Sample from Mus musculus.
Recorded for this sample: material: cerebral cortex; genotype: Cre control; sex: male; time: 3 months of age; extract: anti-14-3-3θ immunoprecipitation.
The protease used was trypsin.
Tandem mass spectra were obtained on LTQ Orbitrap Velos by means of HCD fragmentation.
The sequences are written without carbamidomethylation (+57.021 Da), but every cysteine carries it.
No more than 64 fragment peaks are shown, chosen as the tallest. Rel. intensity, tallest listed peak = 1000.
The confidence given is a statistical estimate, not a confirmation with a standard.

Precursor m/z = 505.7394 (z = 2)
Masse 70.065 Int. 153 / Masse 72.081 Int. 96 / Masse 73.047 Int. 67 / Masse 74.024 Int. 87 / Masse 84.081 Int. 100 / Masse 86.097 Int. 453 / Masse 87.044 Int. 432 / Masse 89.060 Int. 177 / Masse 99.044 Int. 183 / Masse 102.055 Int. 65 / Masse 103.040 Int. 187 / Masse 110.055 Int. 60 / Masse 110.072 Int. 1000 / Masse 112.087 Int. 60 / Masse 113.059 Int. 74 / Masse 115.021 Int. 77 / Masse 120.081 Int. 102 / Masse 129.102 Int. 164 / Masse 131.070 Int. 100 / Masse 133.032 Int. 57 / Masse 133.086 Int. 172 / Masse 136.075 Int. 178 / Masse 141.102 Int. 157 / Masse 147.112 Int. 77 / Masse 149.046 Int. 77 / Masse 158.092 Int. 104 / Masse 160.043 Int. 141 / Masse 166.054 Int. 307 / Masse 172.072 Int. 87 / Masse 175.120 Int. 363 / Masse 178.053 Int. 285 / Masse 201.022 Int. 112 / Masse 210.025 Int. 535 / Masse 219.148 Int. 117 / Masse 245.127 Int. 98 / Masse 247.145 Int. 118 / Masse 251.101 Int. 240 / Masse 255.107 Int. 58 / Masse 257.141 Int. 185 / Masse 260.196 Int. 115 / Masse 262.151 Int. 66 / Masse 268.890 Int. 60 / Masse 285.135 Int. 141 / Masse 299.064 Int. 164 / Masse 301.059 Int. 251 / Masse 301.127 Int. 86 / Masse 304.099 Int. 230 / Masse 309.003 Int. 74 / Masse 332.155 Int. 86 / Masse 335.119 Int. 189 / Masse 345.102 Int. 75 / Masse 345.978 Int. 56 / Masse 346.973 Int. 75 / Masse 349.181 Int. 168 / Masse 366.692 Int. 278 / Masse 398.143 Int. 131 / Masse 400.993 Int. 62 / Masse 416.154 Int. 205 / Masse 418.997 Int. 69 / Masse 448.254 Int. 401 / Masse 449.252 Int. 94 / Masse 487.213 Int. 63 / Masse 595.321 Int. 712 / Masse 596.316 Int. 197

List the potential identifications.
DYHFVSSR - confident

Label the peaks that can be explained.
[(110.072, "imm(H)"), (595.321, "y5"), (448.254, "y4"), (175.120, "y1"), (366.692, "y6^2"), (251.101, "a2"), (416.154, "b3"), (596.316, "y5+i"), (136.075, "imm(Y)"), (349.181, "y3"), (398.143, "b3-H2O"), (158.092, "y1-NH3"), (120.081, "imm(F)"), (245.127, "y2-NH3"), (72.081, "imm(V)"), (449.252, "y4+i"), (332.155, "y3-NH3"), (262.151, "y2"), (112.087, "imm(R-NH3)")]